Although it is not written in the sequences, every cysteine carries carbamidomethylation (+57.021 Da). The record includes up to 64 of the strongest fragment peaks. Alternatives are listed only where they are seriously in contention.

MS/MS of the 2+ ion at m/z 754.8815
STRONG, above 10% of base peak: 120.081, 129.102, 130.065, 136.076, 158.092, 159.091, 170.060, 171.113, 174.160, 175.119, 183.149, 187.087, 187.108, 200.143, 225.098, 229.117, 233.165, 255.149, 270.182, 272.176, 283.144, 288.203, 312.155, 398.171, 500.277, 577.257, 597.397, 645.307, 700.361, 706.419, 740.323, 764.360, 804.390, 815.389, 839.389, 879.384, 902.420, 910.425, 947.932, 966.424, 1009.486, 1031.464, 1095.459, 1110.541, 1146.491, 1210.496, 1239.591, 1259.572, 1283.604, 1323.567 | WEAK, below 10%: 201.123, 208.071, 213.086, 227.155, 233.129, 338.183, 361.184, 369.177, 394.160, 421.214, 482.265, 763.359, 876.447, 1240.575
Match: LGVQ(+0.98)TVAVYSEADR
ID confidence: firm, 99%
PTMs: deamidation on Q4
Formula: C65H105N17O24
Mass error: -2.2 ppm
Matched intensity: 31%
Backbone bonds with an ion: 10 of 13
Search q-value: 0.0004
Species: Homo sapiens
Precursor neutral mass: 1507.748 Da
Residues whose order the peaks leave open: L1-G2, S10-E11, A12-D13
Annotated peaks: y1 (175.12); y3 (361.18); y5 (577.26); y6 (740.32); y7 (839.39); y8 (910.43); y9 (1009.49); y10 (1110.54); y11 (1239.59); b2 (171.11); b3 (270.18); y1-NH3 (158.09); b5-H2O (482.27); Y immonium (136.08)

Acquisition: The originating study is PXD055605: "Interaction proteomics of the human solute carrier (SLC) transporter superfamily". The biological material was derived from Homo sapiens. The sample: strain: HEK 293 Jump In T-REx; material: cells; genotype: overexpression of strep-HA-tagged SLC15A3; treatment: doxycycline induction; dose: 1 µg/mL doxycycline; time: 24 h induction; medium: high-glucose DMEM with 10% FBS; extract: StrepTactin affinity purification. Enzyme: trypsin. For these measurements the instrument was Q Exactive and fragmentation was done by HCD.